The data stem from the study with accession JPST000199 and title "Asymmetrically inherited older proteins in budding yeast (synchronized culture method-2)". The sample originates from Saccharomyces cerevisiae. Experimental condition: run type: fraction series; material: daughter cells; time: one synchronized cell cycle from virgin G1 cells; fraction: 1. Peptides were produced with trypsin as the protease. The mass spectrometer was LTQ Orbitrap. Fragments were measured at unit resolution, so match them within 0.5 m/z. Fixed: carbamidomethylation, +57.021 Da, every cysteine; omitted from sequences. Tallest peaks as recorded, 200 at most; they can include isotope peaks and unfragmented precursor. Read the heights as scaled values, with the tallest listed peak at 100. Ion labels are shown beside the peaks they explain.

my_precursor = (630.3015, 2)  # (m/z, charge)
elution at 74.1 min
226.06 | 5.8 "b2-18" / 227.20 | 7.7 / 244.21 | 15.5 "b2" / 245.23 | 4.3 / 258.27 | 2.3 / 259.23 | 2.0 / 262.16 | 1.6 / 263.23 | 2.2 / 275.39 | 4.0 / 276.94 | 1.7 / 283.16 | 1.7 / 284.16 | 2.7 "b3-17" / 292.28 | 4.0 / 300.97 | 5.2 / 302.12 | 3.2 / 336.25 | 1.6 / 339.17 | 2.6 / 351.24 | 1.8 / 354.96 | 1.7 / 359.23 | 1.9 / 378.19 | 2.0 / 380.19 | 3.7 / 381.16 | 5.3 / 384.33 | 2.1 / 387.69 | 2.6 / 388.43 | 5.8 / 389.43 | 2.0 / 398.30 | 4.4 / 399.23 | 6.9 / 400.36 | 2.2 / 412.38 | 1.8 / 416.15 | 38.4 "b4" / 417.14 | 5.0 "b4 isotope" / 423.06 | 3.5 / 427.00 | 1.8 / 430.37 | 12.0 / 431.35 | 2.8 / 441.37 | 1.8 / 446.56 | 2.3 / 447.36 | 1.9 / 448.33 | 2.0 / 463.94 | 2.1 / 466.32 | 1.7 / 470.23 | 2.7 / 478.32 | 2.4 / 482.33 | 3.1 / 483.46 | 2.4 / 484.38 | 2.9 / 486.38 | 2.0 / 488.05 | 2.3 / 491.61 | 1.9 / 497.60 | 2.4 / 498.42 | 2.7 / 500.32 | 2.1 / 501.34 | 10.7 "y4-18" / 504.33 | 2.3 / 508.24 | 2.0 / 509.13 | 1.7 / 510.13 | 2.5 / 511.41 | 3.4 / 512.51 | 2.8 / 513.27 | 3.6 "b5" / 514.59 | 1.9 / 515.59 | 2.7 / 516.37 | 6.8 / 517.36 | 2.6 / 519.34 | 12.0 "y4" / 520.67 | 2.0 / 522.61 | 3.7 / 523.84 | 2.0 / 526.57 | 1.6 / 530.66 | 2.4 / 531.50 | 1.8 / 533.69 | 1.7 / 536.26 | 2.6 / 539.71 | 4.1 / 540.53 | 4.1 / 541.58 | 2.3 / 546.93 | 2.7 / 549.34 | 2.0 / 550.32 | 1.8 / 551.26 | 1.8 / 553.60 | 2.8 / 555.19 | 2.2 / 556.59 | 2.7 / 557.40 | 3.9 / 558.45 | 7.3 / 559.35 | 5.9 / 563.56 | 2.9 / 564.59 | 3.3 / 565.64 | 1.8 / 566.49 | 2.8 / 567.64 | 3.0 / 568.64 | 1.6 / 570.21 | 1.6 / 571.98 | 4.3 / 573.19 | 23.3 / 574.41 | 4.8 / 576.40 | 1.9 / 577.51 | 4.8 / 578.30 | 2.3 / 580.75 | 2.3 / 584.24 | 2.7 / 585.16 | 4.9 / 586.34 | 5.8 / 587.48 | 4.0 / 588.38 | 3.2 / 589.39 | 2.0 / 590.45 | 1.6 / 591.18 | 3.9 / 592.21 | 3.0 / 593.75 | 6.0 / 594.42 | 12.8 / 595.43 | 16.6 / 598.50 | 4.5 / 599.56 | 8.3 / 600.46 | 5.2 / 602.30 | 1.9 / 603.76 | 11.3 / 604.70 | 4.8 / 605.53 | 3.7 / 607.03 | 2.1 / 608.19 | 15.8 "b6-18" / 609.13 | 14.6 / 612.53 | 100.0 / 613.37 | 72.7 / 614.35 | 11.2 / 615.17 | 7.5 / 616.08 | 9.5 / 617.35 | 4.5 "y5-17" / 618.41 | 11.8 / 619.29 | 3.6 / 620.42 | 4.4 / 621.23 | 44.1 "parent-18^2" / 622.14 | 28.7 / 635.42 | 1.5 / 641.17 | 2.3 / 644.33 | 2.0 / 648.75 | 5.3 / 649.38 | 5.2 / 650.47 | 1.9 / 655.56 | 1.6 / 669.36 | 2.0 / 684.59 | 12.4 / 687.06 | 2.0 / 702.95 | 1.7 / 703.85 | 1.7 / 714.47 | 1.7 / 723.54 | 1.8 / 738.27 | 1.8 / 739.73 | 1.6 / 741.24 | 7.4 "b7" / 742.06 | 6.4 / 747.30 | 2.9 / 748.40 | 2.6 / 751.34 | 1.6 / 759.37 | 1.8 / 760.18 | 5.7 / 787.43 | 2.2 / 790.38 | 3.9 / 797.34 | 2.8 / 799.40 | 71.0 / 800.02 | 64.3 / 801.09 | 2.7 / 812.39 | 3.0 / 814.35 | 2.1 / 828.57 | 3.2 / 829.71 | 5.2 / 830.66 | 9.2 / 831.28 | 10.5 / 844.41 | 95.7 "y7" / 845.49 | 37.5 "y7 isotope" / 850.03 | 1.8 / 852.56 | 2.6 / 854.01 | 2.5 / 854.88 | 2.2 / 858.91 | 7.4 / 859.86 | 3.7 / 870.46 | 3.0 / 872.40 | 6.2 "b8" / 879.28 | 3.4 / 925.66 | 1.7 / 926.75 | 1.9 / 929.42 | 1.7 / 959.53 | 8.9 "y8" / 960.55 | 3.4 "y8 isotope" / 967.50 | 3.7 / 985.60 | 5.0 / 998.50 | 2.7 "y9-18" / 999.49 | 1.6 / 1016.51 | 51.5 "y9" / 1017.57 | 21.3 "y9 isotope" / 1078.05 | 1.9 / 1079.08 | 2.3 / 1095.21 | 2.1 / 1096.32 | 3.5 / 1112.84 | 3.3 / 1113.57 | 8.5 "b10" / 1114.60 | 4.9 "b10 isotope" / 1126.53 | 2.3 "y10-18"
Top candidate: DQGDPIDMLQK
How sure: confident
Modified residues: none
Chemical formula: C52H86N14O20S
Bonds covered: 7 of 10
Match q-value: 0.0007
Source protein: ATP-dependent bile acid permease (YBT1, P32386)
Neutral mass: 1258.588 Da
Residues whose order the peaks leave open: D1-Q2, I6-D7, L9-Q10